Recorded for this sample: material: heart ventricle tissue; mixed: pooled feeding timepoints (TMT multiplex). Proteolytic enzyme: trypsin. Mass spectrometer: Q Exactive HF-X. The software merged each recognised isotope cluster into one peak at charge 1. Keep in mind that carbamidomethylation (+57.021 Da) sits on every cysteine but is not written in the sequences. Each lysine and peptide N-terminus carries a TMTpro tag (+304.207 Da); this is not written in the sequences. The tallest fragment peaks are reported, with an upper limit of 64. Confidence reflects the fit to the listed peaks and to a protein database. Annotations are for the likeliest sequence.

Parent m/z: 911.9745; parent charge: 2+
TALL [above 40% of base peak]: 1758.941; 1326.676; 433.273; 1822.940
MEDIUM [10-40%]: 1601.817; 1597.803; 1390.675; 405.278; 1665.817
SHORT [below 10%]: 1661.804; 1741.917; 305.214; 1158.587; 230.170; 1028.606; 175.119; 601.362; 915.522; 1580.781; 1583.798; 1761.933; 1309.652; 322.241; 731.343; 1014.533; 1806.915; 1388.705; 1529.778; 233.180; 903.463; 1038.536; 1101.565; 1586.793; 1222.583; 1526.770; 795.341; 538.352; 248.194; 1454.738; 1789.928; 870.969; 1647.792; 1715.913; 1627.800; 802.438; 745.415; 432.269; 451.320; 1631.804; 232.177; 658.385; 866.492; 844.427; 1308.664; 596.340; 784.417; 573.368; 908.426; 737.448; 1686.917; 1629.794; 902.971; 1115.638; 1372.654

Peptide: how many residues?
It has 15 residues.

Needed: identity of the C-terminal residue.
Arginine [R].

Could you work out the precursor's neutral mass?
The m/z less the proton mass (1.00728), all multiplied by 2, is 1821.934 Da.

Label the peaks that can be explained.
175.119 = y1, 305.214 = cleaved tag, 405.278 = a1, 433.273 = b1, 573.368 = a3, 601.362 = b3, 658.385 = b4, 731.343 = y7-CH4SO, 745.415 = b5, 795.341 = y7, 802.438 = b6, 844.427 = y8-CH4SO, 902.971 = prec-H2O++, 903.463 = prec-NH3++, 908.426 = y8, 915.522 = b7, 1014.533 = y10-CH4SO, 1028.606 = b8, 1101.565 = y11-CH4SO, 1115.638 = b9, 1158.587 = y12-CH4SO, 1222.583 = y12, 1326.676 = y14-CH4SO, 1372.654 = y14-H2O, 1390.675 = y14, 1631.804 = b14-NH3, 1822.940 = prec

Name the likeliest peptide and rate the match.
1. QPAGSGLISNNSAM[Oxidation]R, firm

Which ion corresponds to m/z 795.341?
m/z 795.341 = y7; the last 7 residues (SNNSAMR), charge 1+.

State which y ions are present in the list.
y1, y7, y8, y12 and y14.